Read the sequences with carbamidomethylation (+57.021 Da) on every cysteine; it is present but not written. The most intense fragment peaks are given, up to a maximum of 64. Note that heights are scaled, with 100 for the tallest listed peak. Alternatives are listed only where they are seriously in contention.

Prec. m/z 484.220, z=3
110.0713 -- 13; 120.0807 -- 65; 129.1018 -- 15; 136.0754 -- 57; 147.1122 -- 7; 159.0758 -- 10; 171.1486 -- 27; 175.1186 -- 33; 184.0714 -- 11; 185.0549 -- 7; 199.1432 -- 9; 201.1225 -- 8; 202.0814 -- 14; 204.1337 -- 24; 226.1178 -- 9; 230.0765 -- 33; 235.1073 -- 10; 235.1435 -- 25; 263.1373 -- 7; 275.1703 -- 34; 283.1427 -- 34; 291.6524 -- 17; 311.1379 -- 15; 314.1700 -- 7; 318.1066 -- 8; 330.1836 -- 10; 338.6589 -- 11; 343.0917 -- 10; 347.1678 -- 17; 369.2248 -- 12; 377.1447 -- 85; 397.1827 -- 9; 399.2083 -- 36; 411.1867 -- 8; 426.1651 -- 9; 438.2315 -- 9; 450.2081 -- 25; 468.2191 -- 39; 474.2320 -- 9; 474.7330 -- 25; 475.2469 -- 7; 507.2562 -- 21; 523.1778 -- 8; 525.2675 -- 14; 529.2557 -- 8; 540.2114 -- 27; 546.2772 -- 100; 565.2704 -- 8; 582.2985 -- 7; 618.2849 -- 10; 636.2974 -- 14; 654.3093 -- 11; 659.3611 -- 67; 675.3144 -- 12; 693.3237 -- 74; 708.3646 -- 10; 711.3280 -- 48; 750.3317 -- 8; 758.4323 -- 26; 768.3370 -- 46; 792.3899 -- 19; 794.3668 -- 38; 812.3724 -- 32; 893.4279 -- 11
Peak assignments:
- y1, 147.1122
- y2, 204.1337
- y3, 275.1703
- y4, 438.2315
- y5, 525.2675
- y5²⁺, 263.1373
- y6, 654.3093
- y7, 711.3280
- y8, 812.3724
- b2, 230.0765
- b3, 377.1447
- b4, 540.2114
- y1-H2O, 129.1018
- y5-H2O, 507.2562
- y6-H2O, 636.2974
- y7-H2O, 693.3237
- y7-H2O²⁺, 347.1678
- y8-H2O, 794.3668
- y9-H2O, 893.4279
- b4-NH3, 523.1778
- a2, 202.0814
- internal-TG, 159.0758
- internal-VT, 201.1225
- internal-YA, 235.1073
- internal-FY-CO, 283.1427
- internal-FY, 311.1379
- internal-DFY, 426.1651
- F immonium, 120.0807
- Y immonium, 136.0754
Hits:
  NDFYVTGESYAGK (99%)
Formula: C65H91N15O23 | Monoisotopic mass: 1449.6412 Da | Explained intensity: 52% | Bond coverage: 11 of 12 | Taxon: Homo sapiens | Observed mass: 1449.638 Da

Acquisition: The biological source of the sample is Homo sapiens. Peptide fragmentation: HCD.